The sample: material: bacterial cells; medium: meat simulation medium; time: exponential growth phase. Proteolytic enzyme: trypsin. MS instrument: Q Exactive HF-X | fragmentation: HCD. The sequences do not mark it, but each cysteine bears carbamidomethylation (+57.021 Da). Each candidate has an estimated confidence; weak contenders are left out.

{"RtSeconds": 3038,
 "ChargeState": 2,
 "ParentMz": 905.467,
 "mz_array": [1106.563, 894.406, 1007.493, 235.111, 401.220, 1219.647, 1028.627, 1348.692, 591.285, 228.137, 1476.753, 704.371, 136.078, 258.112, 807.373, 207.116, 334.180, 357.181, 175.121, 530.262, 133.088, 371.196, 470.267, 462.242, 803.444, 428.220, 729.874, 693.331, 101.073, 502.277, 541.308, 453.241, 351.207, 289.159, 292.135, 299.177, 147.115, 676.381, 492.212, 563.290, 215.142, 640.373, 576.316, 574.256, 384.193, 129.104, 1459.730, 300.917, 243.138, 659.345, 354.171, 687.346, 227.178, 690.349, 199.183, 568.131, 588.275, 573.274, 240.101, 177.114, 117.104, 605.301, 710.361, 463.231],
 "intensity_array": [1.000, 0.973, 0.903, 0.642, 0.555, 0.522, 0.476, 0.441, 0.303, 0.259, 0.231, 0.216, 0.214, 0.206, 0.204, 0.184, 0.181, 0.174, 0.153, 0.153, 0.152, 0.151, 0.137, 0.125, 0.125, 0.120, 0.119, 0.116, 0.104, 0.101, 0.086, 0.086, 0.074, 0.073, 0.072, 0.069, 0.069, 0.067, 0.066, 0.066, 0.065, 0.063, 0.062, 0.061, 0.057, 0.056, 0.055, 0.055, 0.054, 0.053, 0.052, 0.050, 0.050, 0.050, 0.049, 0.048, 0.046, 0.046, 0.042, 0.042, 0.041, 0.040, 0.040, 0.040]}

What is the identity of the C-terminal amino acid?
Arginine [R].

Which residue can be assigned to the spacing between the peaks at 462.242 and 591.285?
Gap 129.043: glutamate (E), residue mass 129.043.

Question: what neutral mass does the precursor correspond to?
Using (m/z − 1.00728) × 2, the mass is 1808.919 Da.

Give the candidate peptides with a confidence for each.
YAVQEIVISNYEPER 99%

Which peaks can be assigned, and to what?
y(1) = 175.121; y(3) = 401.220; y(4) = 530.262; y(5) = 693.331; y(6) = 807.373; y(7) = 894.406; y(8) = 1007.493; y(9) = 1106.563; y(10) = 1219.647; y(11) = 1348.692; y(12) = 1476.753; b(2) = 235.111; b(3) = 334.180; b(4) = 462.242; b(5) = 591.285; b(6) = 704.371; b(7) = 803.444; y(3)-NH3 = 384.193; y(12)-NH3 = 1459.730; y(12)-H2O^2+ = 729.874; b(5)-H2O = 573.274; b(5)-NH3 = 574.256; b(6)-NH3 = 687.346; a(2) = 207.116; a(5) = 563.290; internal EI-CO = 215.142; internal VQ = 228.137; internal QE-H2O = 240.101; internal EI = 243.138; internal QE = 258.112; internal AVQ = 299.177; internal VQE = 357.181; internal QEI = 371.196; internal AVQE = 428.220; internal VQEI = 470.267; immonium Q = 101.073; immonium Y = 136.078

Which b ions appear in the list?
b2, b3, b4, b5, b6 and b7.

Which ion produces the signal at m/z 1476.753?
That peak, m/z 1476.753, is y(12): the last 12 residues (QEIVISNYEPER), charge 1+.

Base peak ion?
The peak at m/z 1106.563 is y(9): the last 9 residues (VISNYEPER), charge 1+.